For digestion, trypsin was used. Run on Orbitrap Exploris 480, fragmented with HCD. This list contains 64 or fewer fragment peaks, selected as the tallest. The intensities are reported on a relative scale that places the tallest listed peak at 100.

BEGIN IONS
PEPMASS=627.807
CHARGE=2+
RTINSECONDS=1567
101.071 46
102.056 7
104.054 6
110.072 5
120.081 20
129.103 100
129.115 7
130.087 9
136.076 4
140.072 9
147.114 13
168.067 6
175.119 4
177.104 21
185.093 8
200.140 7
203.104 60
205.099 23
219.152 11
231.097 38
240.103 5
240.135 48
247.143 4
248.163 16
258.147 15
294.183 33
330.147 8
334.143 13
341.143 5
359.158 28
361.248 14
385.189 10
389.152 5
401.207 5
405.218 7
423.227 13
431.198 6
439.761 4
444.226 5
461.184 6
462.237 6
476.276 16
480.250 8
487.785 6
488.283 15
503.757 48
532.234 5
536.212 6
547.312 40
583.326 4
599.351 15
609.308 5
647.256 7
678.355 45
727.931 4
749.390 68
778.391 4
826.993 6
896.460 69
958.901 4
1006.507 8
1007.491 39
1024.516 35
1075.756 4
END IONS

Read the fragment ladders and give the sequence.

The precursor has m/z 627.807 and charge 2+, which gives a neutral mass of 1253.599 Da.

y series, read from the C-terminus, beginning at water plus a proton (19.018):
y1 147.114: +128.096 = K
y2 248.163: +101.049 = T
y3 361.248: +113.085 = L/I
y4 476.276: +115.028 = D
y5 547.312: +71.036 = A
y6 678.355: +131.043 = M
y7 749.390: +71.035 = A
y8 896.460: +147.070 = F
y9 1024.516: +128.056 = Q
Going from the last y ion to the whole peptide (MH+): 230.09 = maybe E + T, or M + V; order not shown

b ions read from the N-terminal end; the starting point is a proton (1.007):
b2 231.097: +230.090 = maybe E + T, or M + V; order not shown
b3 359.158: +128.061 = Q

Putting the steps together: (230.090 Da)QFAMADLTK. This is not a full sequence. L is written for L/I.

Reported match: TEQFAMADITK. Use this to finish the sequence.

- TE: calculated 230.090, observed 230.090
Peptide mass: 1253.596 Da (calculated).

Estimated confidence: near certain, 99%
Annotated peaks: y1 = 147.114; y2 = 248.163; y3 = 361.248; y4 = 476.276; y5 = 547.312; y6 = 678.355; y7 = 749.390; y8 = 896.460; y9 = 1024.516; b2 = 231.097; b3 = 359.158; y1-H2O = 129.103; y1-NH3 = 130.087; y9-H2O = 1006.507; y9-NH3 = 1007.491; y9-H2O^2+ = 503.757; b3-H2O = 341.143; a2 = 203.104; int. AMAD = 389.152; int. ADIT = 401.207; int. MADI = 431.198; immonium Q = 101.071; immonium E = 102.056; immonium M = 104.054; immonium F = 120.081